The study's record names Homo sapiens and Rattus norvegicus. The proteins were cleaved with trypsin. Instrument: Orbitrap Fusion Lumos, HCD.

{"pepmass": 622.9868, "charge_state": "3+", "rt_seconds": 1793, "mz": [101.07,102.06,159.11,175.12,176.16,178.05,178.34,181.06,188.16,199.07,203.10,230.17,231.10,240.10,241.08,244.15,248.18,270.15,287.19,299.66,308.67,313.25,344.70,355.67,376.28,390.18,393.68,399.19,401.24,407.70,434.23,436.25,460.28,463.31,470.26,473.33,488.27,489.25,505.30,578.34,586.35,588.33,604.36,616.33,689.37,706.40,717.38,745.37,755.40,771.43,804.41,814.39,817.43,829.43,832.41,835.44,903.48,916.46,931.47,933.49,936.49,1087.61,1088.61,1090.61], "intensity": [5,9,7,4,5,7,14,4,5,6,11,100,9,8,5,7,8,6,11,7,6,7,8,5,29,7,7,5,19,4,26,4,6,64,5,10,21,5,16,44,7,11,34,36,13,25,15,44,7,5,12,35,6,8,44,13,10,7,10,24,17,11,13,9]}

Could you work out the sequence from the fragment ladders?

The 3+ precursor ion, m/z 622.9868, has neutral mass 1865.939 Da.

The y-ion series, read from the C-terminus, with a start of 19.018 (water plus a proton):
y1 376.28: +357.26 = K(+229.16)
y2 463.31: +87.03 = S
y3 578.34: +115.03 = D
y4 706.40: +128.06 = Q
y5 835.44: +129.04 = E
y6 936.49: +101.05 = T
Subtract the last y ion from the whole peptide (MH+): 930.46 = a gap (residues unknown)

b ladder (N-terminus first), start = proton (1.007):
b1 287.19: +286.18 = G with the terminal +229.16
b2 401.24: +114.05 = N
b3 488.27: +87.03 = S
b4 616.33: +128.06 = Q
b5 745.37: +129.04 = E
b6 832.41: +87.04 = S
b7 931.47: +99.06 = V

Result: [+229.1629]-GNSQESVTEQDSK[+229.1629], 1865.937 Da (calculated).

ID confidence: almost certain, 99%
Fragment matches:
| m/z | ion |
|---|---|
| 230.17 | intact tag |
| 463.31 | y2 |
| 578.34 | y3 |
| 745.37 | b5 |
| 832.41 | b6 |
| 616.33 | b4 |
| 814.39 | b6-18 |
| 376.28 | y1 |
| 706.40 | y4 |
| 488.27 | b3 |
| 401.24 | b2 |
| 936.49 | y6 |
| 717.38 | a5 |
| 689.37 | y4-17 |
| 835.44 | y5 |
| 804.41 | a6 |
| 203.10 | int TE-28 |
| 287.19 | b1 |
| 588.33 | a4 |
| 931.47 | b7 |
| 903.48 | a7 |
| 102.06 | imm E |
| 231.10 | int TE |
| 344.70 | y4-18^2 |
| 460.28 | a3 |
| 817.43 | y5-18 |
| 470.26 | b3-18 |
| 101.07 | imm Q |